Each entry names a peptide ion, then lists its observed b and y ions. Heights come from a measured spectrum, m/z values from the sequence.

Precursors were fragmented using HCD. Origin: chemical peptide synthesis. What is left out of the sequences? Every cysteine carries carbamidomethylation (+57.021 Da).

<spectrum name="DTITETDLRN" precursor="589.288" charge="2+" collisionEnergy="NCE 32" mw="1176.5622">
<mz>133.061 217.082 289.162 402.246 431.214 517.273 618.321 747.363 848.411 961.495</mz>
<h>0.040 0.210 0.060 0.360 0.060 0.040 0.270 0.460 1.000 0.140</h>
<assignment>"y1" "b2" "y2" "y3" "b4" "y4" "y5" "y6" "y7" "y8"</assignment>
</spectrum>

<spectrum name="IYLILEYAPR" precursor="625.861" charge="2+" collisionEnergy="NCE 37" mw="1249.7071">
<mz>175.119 272.172 277.155 343.209 390.239 503.323 506.272 635.315 748.399 861.483 974.567 1137.630</mz>
<h>0.100 0.180 1.000 0.100 0.280 0.030 0.410 0.390 0.870 0.610 0.690 0.170</h>
<assignment>"y1" "y2" "b2" "y3" "b3" "b4" "y4" "y5" "y6" "y7" "y8" "y9"</assignment>
</spectrum>

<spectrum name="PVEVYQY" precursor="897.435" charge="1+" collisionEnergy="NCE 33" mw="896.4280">
<mz>197.128 310.140 326.171 425.239 473.203 588.303 716.361</mz>
<h>0.310 0.060 1.000 0.480 0.030 0.100 0.030</h>
<assignment>"b2" "y2" "b3" "b4" "y3" "b5" "b6"</assignment>
</spectrum>

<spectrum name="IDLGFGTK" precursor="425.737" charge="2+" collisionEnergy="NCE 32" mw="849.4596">
<mz>147.113 229.118 248.160 305.182 452.250 509.272 622.356 737.383</mz>
<h>0.110 0.370 0.150 0.380 0.200 0.540 0.770 1.000</h>
<assignment>"y1" "b2" "y2" "y3" "y4" "y5" "y6" "y7"</assignment>
</spectrum>

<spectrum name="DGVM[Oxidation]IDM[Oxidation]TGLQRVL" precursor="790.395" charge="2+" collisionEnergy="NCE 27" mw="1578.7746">
<mz>272.124 387.271 419.159 515.330 532.244 628.414 647.271 654.836 675.313 685.436 724.847 786.483 933.519 1048.546 1161.630 1308.665</mz>
<h>0.510 0.300 1.000 0.290 0.220 0.130 0.120 0.490 0.420 0.310 0.290 0.200 0.250 0.830 0.490 0.360</h>
<assignment>"b3" "y3" "b4" "y4" "b5" "y5" "b6" "y11++" "b12++" "y6" "b13++" "y7" "y8" "y9" "y10" "y11"</assignment>
</spectrum>

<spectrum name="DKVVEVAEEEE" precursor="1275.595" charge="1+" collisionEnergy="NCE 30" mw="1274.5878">
<mz>244.129 277.103 343.198 406.146 442.266 571.309 606.225 670.377 705.294 741.414 870.457 999.499 1128.542 1160.568</mz>
<h>0.250 0.090 0.440 0.060 0.540 0.930 0.070 1.000 0.120 0.610 0.510 0.440 0.350 0.050</h>
<assignment>"b2" "y2" "b3" "y3" "b4" "b5" "y5" "b6" "y6" "b7" "b8" "b9" "b10" "y10"</assignment>
</spectrum>

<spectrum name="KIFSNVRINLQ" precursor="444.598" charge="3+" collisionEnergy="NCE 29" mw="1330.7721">
<mz>147.076 242.186 260.160 389.255 423.253 476.287 479.795 536.817 590.330 593.359 643.389 742.457 943.532 1072.626</mz>
<h>0.650 0.070 0.120 0.030 0.100 0.020 0.070 1.000 0.030 0.370 0.060 0.020 0.020 0.040</h>
<assignment>"y1" "b2" "y2" "b3" "b7++" "b4" "b8++" "b9++" "b5" "b10++" "y5" "y6" "y8" "b9"</assignment>
</spectrum>

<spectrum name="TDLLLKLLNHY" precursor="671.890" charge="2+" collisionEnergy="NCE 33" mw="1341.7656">
<mz>182.081 217.082 319.140 330.166 394.227 433.183 443.250 450.769 507.311 546.267 556.334 563.853 581.353 621.366 659.351 684.429 787.446 797.513 900.530 910.597 1013.614 1024.640 1126.698</mz>
<h>0.020 0.380 0.350 1.000 0.030 0.240 0.420 0.050 0.110 0.180 0.150 0.320 0.140 0.080 0.330 0.030 0.490 0.150 0.490 0.100 0.190 0.140 0.050</h>
<assignment>"y1" "b2" "y2" "b3" "y6++" "y3" "b4" "y7++" "y8++" "y4" "b5" "y9++" "b10++" "y10++" "y5" "b6" "y6" "b7" "y7" "b8" "y8" "b9" "y9"</assignment>
</spectrum>